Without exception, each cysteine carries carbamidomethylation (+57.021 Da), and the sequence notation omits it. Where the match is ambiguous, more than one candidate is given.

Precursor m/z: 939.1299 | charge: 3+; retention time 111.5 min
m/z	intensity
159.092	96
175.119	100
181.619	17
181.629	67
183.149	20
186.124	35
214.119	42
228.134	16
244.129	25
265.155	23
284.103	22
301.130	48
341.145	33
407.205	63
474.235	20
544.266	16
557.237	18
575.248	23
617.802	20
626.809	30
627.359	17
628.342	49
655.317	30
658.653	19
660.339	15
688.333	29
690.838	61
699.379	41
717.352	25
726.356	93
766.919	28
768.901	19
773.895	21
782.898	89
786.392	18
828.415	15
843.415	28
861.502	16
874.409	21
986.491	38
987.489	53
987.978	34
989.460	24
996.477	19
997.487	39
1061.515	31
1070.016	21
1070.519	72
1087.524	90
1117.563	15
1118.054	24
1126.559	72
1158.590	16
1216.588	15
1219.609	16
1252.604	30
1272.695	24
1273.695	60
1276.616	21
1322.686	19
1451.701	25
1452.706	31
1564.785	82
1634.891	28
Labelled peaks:
ion	m/z
y1 +R	175.119
y6	628.342
y7 +A	699.379
y8 +E	828.415
y10 +GT	986.491
y11 +T	1087.524
y11(2+)	544.266
y12 +E	1216.588
y11-NH3	1070.519
int GVA	228.134
imm(W)	159.092
Sequences that fit:
- IDWGDDIAASEITVLETGTEAPEGVAR (prob. 90%)
PTMs: none
Molecular formula: C121H191N31O46
Calculated mass: 2814.3559 Da
Precursor mass error: +4.2 ppm
Intensity explained: 24%
Bond coverage: 7 of 26
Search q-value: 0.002
Measured neutral mass: 2814.368 Da
Residues the ladder does not order: I1-L15, G18-T19, P22-A26

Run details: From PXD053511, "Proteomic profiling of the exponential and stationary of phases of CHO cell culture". Organism: Cricetulus griseus. Sample conditions: strain: CHO-K1GS (non-antibody producing); material: cell pellet; medium: CD FortiCHO with 4 mM L-glutamine; treatment: cycloheximide before harvest; dose: 100 µg/ml for 5 min; time: 96 h (exponential phase). The protease here was trypsin. Tandem mass spectra were obtained on Orbitrap Eclipse by means of HCD fragmentation.